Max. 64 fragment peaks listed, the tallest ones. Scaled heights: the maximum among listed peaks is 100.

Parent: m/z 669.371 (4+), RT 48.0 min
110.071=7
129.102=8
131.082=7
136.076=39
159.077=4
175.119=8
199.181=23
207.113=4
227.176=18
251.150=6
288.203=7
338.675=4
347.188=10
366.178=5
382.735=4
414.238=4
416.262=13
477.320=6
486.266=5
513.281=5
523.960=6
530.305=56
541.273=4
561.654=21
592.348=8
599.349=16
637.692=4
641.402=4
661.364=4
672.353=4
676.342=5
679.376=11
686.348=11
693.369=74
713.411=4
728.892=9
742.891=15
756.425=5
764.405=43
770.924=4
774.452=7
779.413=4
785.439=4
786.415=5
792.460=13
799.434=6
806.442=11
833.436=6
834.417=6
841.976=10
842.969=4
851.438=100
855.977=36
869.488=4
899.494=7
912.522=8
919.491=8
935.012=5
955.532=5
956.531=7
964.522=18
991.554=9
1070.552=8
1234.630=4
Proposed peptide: LIIHDSIYDKVKDAVISAYNQLR
Posterior probability: 99%
Modifications: none
Share of listed intensity explained: 75%
Species: Cellulophaga lytica
Measured neutral mass: 2673.455 Da
Annotation: 175.119 y1, 288.203 y2, 416.262 y3, 530.305 y4, 693.369 y5, 347.188 y5^2+, 764.405 y6, 851.438 y7, 964.522 y8, 227.176 b2, 477.320 b4, 592.348 b5, 679.376 b6, 792.460 b7, 955.532 b8, 1070.552 b9, 713.411 b12^2+, 770.924 b13^2+, 806.442 b14^2+, 855.977 b15^2+, 912.522 b16^2+, 637.692 b17^3+, 991.554 b18^2+, 513.281 y4-17, 676.342 y5-17, 338.675 y5-17^2+, 834.417 y7-17, 774.452 b7-18, 199.181 a2, 131.082 int SA-28, 159.077 int SA, 251.150 int IH, 366.178 int IHD, 414.238 int VKDA, 110.071 Imm-H, 136.076 Imm-Y

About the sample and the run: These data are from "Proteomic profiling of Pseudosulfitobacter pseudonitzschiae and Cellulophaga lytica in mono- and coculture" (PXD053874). The study covers Cellulophaga lytica and Pseudosulfitobacter pseudonitzschiae. Sample conditions: material: cells from agar colonies; medium: RMAR agar (1.2% agar). The digestion used trypsin. Fragment spectra were generated by HCD and measured on Orbitrap Exploris 480.